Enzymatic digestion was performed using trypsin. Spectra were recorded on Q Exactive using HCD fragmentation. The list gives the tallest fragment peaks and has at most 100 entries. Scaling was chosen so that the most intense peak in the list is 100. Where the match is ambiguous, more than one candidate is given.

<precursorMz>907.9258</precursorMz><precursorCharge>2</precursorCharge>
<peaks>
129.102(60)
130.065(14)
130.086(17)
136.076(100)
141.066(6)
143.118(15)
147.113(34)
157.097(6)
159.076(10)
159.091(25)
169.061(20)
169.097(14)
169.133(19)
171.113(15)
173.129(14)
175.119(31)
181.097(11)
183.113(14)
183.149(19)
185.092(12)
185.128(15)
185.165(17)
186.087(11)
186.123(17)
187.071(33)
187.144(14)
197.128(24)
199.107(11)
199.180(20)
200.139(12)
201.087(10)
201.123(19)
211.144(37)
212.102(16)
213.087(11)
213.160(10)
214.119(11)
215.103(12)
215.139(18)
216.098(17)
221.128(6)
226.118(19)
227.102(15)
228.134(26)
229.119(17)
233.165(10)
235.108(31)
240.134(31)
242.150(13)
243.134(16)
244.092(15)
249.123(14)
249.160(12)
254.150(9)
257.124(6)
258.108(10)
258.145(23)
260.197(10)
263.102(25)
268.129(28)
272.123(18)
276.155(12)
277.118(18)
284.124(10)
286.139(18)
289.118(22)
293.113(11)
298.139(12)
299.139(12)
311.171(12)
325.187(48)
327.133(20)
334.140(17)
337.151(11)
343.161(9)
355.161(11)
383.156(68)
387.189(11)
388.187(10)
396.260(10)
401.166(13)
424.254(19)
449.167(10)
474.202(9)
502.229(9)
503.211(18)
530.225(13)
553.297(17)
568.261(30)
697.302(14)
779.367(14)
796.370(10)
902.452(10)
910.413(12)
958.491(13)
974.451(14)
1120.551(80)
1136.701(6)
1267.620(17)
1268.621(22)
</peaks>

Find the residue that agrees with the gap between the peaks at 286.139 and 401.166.
The distance between the peaks is 115.027, which fits the residue mass of aspartate (D), 115.027.

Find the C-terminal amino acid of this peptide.
Lysine [K].

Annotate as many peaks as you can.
{"y1 +K": 147.113, "y2 +E": 276.155, "y4 +YE": 568.261, "y5 +E": 697.302, "y6 +V": 796.370, "y7 +N": 910.413, "y9 +PL": 1120.551, "y10 +F": 1267.620, "b2 +EG": 187.071, "b3 +V": 286.139, "b4 +D": 401.166, "y1-H2O": 129.102, "y1-NH3": 130.086, "y3-H2O": 387.189, "b2-H2O": 169.061, "b3-H2O": 268.129, "b4-H2O": 383.156, "b5-H2O": 530.225, "a2": 159.076, "a3": 258.145, "internal-GVD": 272.123, "internal-PLN": 325.187, "internal-NVE": 343.161, "internal-PLNV": 424.254, "internal-PLNVE": 553.297, "immonium Y": 136.076, "y10 isotope": 1268.621}

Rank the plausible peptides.
EGVDFFPLNVEYEEK, high

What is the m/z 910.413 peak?
Peak at m/z 910.413, assigned y7: the last 7 residues (NVEYEEK), charge 1+.

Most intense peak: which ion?
Ion: immonium Y. m/z: 136.076. Corresponds to the immonium ion of tyrosine.

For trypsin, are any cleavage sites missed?
None were missed.